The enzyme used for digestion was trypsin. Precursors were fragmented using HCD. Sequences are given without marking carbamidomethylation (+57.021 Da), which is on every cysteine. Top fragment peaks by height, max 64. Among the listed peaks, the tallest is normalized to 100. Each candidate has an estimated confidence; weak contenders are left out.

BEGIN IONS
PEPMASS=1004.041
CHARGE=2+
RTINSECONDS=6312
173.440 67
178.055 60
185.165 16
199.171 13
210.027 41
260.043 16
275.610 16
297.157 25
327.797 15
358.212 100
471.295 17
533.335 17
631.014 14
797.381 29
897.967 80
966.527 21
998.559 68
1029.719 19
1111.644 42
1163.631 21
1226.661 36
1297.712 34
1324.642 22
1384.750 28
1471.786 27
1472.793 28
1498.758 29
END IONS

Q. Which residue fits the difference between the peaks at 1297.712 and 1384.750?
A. A difference of 87.038 is observed; it matches serine (S), residue mass 87.032.

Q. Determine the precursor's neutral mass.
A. Computed: 2006.067 Da. Method: (m/z − 1.00728) × 2.

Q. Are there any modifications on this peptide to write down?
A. Modifications to report: none.

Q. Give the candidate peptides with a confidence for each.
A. VIPAQNSADLPESTLLPNK
Estimated confidence: 99%
Other possibilities: none in contention

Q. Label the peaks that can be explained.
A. 358.212 -> y3, 897.967 -> y17(2+), 998.559 -> y9, 1111.644 -> y10, 1226.661 -> y11, 1297.712 -> y12, 1384.750 -> y13, 297.157 -> internal-PAQ, 471.295 -> y4, 185.165 -> a2

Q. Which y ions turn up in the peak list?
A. y3, y4, y9, y10, y11, y12, y13 and y17.

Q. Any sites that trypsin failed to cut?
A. Count: 0.

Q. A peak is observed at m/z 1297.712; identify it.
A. The ion observed at m/z 1297.712 is y12. It represents the last 12 residues (ADLPESTLLPNK), charge 1+.

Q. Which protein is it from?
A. GAS2-like protein 3 (GAS2L3, Q86XJ1), residues 446 to 464.